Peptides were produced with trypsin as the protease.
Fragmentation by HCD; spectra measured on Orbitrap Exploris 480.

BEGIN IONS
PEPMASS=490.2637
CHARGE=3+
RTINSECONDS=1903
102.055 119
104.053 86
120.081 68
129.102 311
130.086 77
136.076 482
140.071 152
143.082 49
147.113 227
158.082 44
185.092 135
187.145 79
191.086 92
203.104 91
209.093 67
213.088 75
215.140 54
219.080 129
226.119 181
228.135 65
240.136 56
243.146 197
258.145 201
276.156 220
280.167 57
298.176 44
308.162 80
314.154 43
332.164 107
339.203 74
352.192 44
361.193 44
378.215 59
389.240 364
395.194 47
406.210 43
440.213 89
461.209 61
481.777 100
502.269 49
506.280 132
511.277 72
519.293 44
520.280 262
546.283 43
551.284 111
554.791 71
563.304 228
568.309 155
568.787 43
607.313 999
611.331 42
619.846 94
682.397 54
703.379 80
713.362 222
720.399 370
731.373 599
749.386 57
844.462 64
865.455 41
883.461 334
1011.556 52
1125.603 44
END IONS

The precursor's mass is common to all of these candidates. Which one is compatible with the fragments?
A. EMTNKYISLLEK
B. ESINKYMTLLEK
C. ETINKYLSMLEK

C. b and y ions that find a matching peak: 3 for A, 3 for B and 13 for C.

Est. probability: 99%
Ions assigned: y5 at 607.313 | b6-H2O at 731.373 | immonium Y at 136.076 | y6 at 720.399 | y3 at 389.240 | y7 at 883.461 | y1-H2O at 129.102 | y4 at 520.280 | y9++ at 563.304 | y1 at 147.113 | y2 at 276.156 | y2-H2O at 258.145 | internal NK at 243.146 | b5-H2O at 568.309 | y8++ at 506.280 | internal SM at 219.080 | a1 at 102.055 | internal LSM at 332.164 | y10++ at 619.846 | internal SM-CO at 191.086 | a2 at 203.104 | b4-H2O at 440.213 | immonium M at 104.053 | internal TI-CO at 187.145 | y1-NH3 at 130.086 | b2-H2O at 213.088 | y9-NH3++ at 554.791 | internal IN at 228.135 | b7-H2O at 844.462 | internal SMLE at 461.209 | b6 at 749.386 | internal TI at 215.140 | y8 at 1011.556 | y4-H2O at 502.269 | internal INKY at 519.293 | y6-NH3++ at 352.192 | y9 at 1125.603 | internal NKY at 406.210 | internal LSM-H2O at 314.154 | y10-NH3++ at 611.331 | y7-H2O at 865.455